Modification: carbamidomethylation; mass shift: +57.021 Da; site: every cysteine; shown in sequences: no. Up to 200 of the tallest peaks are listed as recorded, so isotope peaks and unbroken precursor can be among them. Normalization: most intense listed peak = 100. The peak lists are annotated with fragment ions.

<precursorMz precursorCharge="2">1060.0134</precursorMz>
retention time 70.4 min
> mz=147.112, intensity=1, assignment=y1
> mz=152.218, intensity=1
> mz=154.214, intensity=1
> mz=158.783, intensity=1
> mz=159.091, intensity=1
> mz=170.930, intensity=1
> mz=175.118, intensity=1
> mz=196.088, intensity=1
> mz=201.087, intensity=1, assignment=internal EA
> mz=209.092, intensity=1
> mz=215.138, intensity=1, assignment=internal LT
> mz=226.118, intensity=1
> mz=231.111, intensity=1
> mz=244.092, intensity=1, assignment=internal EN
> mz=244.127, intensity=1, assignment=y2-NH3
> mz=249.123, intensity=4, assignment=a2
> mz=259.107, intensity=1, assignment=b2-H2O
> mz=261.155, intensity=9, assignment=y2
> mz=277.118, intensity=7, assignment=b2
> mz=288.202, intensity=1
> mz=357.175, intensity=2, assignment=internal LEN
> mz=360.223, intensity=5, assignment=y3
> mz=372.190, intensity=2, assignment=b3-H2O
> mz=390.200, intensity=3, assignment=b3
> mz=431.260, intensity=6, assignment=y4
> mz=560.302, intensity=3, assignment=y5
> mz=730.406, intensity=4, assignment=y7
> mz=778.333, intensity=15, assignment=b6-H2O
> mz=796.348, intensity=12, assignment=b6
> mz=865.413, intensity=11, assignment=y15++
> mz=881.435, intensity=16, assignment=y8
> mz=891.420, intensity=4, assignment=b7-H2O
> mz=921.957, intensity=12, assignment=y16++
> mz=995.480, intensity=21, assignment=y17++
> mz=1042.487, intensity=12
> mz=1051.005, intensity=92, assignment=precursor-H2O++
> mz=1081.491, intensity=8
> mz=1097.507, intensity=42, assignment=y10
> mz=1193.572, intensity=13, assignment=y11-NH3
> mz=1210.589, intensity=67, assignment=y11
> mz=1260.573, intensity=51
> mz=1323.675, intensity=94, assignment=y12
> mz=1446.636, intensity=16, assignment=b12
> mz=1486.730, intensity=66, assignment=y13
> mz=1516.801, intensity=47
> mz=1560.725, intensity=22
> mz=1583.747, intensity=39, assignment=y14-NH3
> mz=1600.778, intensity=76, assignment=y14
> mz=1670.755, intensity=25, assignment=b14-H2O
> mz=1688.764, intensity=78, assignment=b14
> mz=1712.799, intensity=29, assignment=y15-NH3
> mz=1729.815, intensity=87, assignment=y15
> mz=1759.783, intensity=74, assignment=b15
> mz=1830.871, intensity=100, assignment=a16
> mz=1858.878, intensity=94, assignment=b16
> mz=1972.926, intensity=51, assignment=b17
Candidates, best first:
* EFLENYLLTDEGLEAVNK with a sodium ion in place of a proton (+21.982 Da) (unlocalised) - very likely
Protein's organism: Escherichia coli
Neutral mass: 2118.012 Da

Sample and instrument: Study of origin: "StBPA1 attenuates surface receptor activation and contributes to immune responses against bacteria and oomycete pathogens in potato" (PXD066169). The biological material was derived from Solanum tuberosum. GST-StBPA incubated with MBP-StBAK1 kinase domain (30°C, 40 min); FASP digestion with DTT/IAM and trypsin; nanoAcquity nanoLC on a C18 column with a 65 min gradient; Q Exactive, data-dependent top-10 MS/MS. Sample conditions: material: recombinant protein (GST-StBPA) in vitro kinase reaction; treatment: MBP-StBAK1 kinase domain. Proteins were digested with trypsin. For these measurements the instrument was Q Exactive.